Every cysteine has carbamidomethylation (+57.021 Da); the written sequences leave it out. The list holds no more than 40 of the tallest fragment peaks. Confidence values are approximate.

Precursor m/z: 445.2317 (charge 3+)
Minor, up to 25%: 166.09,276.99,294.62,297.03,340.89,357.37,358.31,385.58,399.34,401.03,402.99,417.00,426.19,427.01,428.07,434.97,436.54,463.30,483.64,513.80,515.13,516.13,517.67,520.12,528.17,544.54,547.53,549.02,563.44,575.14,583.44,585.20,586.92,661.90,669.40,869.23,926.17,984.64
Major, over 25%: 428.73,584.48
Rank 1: ALADAAREAGLEF
Est. probability: 98%
Could also be: none
Mods: none | Elemental formula: C58H92N16O20 | Theoretical neutral mass: 1332.6674 Da | Mass error: +4.4 ppm | Bond coverage: 5 of 12
Peak identities:
m/z 166.09: y1 +F
m/z 575.14: y11²⁺
m/z 869.23: b9
m/z 434.97: b9²⁺
m/z 926.17: b10 +G
m/z 520.12: b11²⁺ +L
m/z 584.48: b12²⁺ +E
m/z 426.19: b9-H2O²⁺
m/z 427.01: b9-NH3²⁺

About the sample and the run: The enzyme used for digestion was trypsin. Tandem mass spectra were obtained on LTQ Orbitrap by means of CID fragmentation. Fragments were measured at unit resolution, so match them within 0.5 m/z.